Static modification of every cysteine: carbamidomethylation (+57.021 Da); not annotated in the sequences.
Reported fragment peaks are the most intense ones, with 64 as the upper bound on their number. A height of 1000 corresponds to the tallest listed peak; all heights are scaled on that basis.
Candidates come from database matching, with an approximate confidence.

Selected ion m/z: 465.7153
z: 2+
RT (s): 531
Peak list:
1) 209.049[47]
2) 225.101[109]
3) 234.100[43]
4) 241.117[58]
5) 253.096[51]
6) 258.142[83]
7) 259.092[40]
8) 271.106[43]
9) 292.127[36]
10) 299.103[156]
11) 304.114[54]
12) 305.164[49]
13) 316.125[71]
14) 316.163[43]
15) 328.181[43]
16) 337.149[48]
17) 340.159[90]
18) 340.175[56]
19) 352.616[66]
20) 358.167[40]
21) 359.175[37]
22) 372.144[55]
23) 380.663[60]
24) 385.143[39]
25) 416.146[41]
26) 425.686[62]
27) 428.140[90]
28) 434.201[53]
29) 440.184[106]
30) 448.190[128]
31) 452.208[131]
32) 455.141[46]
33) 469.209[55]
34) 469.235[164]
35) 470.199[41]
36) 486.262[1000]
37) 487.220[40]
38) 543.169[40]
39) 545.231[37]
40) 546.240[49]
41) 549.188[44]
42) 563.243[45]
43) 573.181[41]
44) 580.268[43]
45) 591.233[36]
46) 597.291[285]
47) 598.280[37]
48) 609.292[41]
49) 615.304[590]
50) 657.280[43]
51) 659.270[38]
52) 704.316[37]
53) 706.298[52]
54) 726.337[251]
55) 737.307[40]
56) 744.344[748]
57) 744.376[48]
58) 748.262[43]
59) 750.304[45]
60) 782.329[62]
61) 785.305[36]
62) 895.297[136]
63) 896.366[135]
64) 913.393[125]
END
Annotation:
| m/z | ion |
|---|---|
| 258.142 | y2-NH3 |
| 259.092 | EE internal |
| 316.125 | b2 |
| 340.159 | PNQ internal |
| 469.235 | y4-NH3 |
| 486.262 | y4 |
| 597.291 | y5-H2O |
| 598.280 | y5-NH3 |
| 615.304 | y5 |
| 726.337 | y6-H2O |
| 744.344 | y6 |
ID: WEEPNQK - confident
PTMs: none
Theoretical neutral mass: 929.4243 Da
Error: -8.9 ppm
Measured neutral mass: 929.416 Da
Order not shown by the fragments: P4-K7

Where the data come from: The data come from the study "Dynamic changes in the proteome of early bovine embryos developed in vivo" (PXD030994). The biological source of the sample is Bos taurus. The study follows proteome changes across preimplantation development of bovine embryos produced in vivo in superovulated, inseminated donor cows. Pools of embryos at successive stages (8-12 cell, morula, compact morula, blastocyst in these runs) were compared by label-free spectral counting, with pairwise comparisons between consecutive stages. The sample: strain: Holstein (donor dams); material: pooled embryos; setting: developed in vivo; time: blastocyst. The proteins had been digested by trypsin. Instrument used: timsTOF Pro.